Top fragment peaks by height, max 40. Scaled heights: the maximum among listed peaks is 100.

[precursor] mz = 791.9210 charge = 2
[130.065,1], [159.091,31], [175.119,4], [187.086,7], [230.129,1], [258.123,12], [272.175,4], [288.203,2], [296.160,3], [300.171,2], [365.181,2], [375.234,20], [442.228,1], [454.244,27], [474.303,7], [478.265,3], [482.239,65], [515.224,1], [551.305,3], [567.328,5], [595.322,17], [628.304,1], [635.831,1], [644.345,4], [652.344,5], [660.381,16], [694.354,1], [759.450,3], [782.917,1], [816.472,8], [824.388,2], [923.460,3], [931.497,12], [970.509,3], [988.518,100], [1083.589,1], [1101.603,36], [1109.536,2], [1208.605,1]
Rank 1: (pyro)-QLAWIGDGVWVSIR, probability 99%
PTMs: cyclisation to pyroglutamate on the N-terminus
Elemental formula: C75H111N19O19
Bonds covered: 11 of 13
Protein match: C-Jun-amino-terminal kinase-interacting protein 3 (MAPK8IP3, Q9UPT6)
Precursor neutral mass: 1581.827 Da
Order not fixed by the main ion series: Q1-A3
Peak annotations:
mz,ion
988.518,y9
482.239,b4
1101.603,y10
159.091,W immonium
454.244,a4
375.234,y3
595.322,b5
660.381,y5
258.123,int AW
931.497,y8
816.472,y7
474.303,y4
567.328,a5
652.344,b6
175.119,y1
272.175,int WI-CO
644.345,y11^2+
923.460,b9
970.509,y9-H2O
759.450,y6
551.305,y10^2+
296.160,b3
824.388,b8
1109.536,b10
288.203,y2
300.171,int WI
635.831,y11-NH3^2+
782.917,prec-H2O^2+
230.129,int AW-CO
1083.589,y10-H2O
1208.605,b11

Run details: Sample origin: Homo sapiens. The proteins underwent trypsin digestion. Fragmentation by HCD.